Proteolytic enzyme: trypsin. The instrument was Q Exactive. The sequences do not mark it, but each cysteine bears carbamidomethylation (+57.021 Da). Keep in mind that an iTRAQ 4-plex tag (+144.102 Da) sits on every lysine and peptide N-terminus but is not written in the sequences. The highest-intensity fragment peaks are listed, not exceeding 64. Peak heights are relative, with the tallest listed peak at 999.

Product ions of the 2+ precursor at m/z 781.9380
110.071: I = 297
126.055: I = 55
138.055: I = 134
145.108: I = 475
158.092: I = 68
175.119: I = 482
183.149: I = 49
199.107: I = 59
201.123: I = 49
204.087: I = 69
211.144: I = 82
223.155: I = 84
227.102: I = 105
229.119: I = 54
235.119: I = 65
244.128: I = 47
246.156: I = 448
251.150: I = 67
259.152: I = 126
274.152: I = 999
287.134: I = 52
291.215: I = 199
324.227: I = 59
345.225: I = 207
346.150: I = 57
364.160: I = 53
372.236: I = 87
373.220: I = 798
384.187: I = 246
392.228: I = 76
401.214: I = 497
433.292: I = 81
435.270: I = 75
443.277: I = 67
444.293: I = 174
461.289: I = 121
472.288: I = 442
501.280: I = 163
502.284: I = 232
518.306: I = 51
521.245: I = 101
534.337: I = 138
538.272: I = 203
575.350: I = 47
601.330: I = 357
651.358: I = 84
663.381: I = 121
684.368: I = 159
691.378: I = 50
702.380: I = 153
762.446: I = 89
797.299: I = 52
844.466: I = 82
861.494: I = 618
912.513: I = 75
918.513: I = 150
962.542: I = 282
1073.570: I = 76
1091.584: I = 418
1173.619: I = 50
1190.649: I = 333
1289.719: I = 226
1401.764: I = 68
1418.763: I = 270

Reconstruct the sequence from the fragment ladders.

The precursor appears at m/z 781.9380 with charge 2+; its neutral mass is 1561.861 Da.

For the y series, read from the C-terminus and start from water plus a proton (19.018):
y1 175.119: +156.101 = R
y3 401.214: +226.095 = possibly E + P (order not shown)
y4 538.272: +137.058 = H
y5 651.358: +113.086 = L/I
y7 861.494: +210.136 = possibly L/I + P (order not shown)
y8 962.542: +101.048 = T
y9 1091.584: +129.042 = E
y10 1190.649: +99.065 = V
y11 1289.719: +99.070 = V
Remainder from the last y ion to MH+: 273.15 = E with the terminal +144.10

The b ions, taken from the N-terminus, build up from a proton (1.007):
b1 274.152: +273.145 = E with the terminal +144.10
b2 373.220: +99.068 = V
b3 472.288: +99.068 = V
b4 601.330: +129.042 = E
b5 702.380: +101.050 = T
b7 912.513: +210.133 = possibly L/I + P (order not shown)

From these steps alone: EVVET[210.133 Da]LH[226.095 Da]R. Any L could be I.

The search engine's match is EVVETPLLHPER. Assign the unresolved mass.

210.133 Da is PL, whose residues add up to 210.137.
226.095 Da is PE, whose residues add up to 226.095.
The whole peptide comes to 1561.859 Da, against 1561.861 measured.

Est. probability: 0.99
Ion assignments: 110.07 imm H; 145.11 tag ion; 158.09 y1-NH3; 175.12 y1; 183.15 internal PL-CO; 199.11 internal TP; 201.12 internal VE-CO; 211.14 internal PL; 223.16 internal LH-CO; 227.10 internal PE; 229.12 internal VE; 235.12 internal HP; 246.16 a1; 251.15 internal LH; 274.15 b1; 287.13 y2-NH3; 324.23 internal PLL; 345.23 a2; 346.15 internal HPE-H2O; 364.16 internal HPE; 373.22 b2; 384.19 y3-NH3; 401.21 y3; 444.29 a3; 461.29 internal PLLH; 472.29 b3; 521.25 y4-NH3; 538.27 y4; 601.33 b4; 651.36 y5; 684.37 b5-H2O; 702.38 b5; 844.47 y7-NH3; 861.49 y7; 912.51 b7; 962.54 y8; 1073.57 y9-H2O; 1091.58 y9; 1173.62 y10-NH3; 1190.65 y10; 1289.72 y11